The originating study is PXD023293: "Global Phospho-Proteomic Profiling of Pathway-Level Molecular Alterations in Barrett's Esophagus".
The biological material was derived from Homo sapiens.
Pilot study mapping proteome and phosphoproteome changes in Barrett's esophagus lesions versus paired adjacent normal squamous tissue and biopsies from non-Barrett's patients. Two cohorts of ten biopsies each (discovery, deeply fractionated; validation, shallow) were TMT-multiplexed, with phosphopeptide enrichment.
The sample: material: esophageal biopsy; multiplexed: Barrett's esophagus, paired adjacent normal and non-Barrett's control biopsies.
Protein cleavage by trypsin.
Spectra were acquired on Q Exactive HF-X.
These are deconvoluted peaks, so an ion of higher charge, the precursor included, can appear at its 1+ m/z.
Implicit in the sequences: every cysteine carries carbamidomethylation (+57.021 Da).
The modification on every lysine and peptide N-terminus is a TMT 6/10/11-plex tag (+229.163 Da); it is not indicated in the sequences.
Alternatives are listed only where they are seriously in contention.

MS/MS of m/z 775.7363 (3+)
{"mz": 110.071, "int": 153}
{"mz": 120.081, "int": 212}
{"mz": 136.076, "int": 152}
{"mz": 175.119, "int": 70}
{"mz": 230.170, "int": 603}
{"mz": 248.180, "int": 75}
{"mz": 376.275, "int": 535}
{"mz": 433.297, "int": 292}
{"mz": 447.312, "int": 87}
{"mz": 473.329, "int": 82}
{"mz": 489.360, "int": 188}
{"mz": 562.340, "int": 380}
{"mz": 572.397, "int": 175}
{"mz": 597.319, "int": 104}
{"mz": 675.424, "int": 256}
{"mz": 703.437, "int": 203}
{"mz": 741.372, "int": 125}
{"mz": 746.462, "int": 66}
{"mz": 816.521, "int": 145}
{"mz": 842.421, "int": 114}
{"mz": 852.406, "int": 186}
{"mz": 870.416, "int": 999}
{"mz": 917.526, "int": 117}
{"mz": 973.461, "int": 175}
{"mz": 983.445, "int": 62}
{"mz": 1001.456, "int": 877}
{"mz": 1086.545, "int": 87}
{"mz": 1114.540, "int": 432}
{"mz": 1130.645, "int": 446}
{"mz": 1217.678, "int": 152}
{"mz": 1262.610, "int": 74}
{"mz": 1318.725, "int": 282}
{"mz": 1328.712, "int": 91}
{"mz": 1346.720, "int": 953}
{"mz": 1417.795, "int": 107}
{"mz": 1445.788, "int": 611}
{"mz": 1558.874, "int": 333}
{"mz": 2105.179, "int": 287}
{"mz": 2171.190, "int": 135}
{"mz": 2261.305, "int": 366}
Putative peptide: TEHGSEMLFFGNAIEGK, very high, 99%
Mods: only the fixed ones
Theoretical neutral mass: 2324.1877 Da
Error: -0.3 ppm
Matched intensity: 54%
Bond coverage: 11 of 16
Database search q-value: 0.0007
Protein: Apolipoprotein B-100 (APOB, P04114)
Taxon: Homo sapiens
What each peak is:
110.071	immonium H
120.081	immonium F
230.170	intact tag
376.275	y(1)
433.297	y(2)
562.340	y(3)
597.319	b(3)
675.424	y(4)
741.372	b(5)
746.462	y(5)
842.421	a(6)
852.406	b(6)-H2O
870.416	b(6)
917.526	y(7)
973.461	a(7)
983.445	b(7)-H2O
1001.456	b(7)
1086.545	a(8)
1114.540	b(8)